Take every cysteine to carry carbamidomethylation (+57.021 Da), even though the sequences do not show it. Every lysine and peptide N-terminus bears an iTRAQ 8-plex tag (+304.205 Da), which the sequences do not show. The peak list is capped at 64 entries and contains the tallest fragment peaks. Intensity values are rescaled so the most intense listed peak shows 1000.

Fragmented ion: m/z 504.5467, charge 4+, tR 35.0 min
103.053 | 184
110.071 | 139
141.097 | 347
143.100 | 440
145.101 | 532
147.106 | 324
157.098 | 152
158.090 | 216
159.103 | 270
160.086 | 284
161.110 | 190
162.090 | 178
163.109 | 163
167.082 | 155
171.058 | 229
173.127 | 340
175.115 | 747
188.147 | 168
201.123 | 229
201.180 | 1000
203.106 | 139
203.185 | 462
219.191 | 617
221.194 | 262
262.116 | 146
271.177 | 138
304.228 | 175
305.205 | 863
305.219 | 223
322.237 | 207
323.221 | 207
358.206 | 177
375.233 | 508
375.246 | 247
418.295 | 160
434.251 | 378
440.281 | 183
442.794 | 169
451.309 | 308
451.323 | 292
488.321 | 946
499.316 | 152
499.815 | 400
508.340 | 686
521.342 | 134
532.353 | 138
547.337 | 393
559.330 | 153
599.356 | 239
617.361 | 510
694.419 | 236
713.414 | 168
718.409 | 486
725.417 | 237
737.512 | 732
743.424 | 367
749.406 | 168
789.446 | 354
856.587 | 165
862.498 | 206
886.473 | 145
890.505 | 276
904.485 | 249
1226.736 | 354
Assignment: KFNLDATELSIR - confident
Mods: only the fixed ones | Elemental formula: C76[13C]14H151N23[15N]2O26 | Mass error: -4.7 ppm | Matched intensity: 27% | Backbone bonds with an ion: 8 of 11 | Protein's organism: Mus musculus
Fragment ions: y4+ 488.321, b1+ 737.512, y5+ 617.361, y3+ 375.233, y6+ 718.409, b3++ 499.815, y7+ 789.446, b5+ 1226.736, y5-H2O+ 599.356, y1-NH3+ 158.090, y3-NH3+ 358.206, b2++ 442.794, a2+ 856.587, y2-NH3+ 271.177

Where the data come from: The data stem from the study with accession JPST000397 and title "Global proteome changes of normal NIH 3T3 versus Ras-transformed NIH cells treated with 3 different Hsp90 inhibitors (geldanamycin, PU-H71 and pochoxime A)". The sample originates from Mus musculus. Recorded for this sample: material: cultured fibroblast cells; time: 24 h treatment; medium: DMEM with 10% fetal bovine serum; mixed in run: normal NIH-3T3 and Ras-transformed NIH-3T3 cells treated with vehicle (DMSO), geldanamycin, PU-H71 or pochoxime A. The protease used was trypsin. The mass spectrometer used for acquisition was TripleTOF 5600.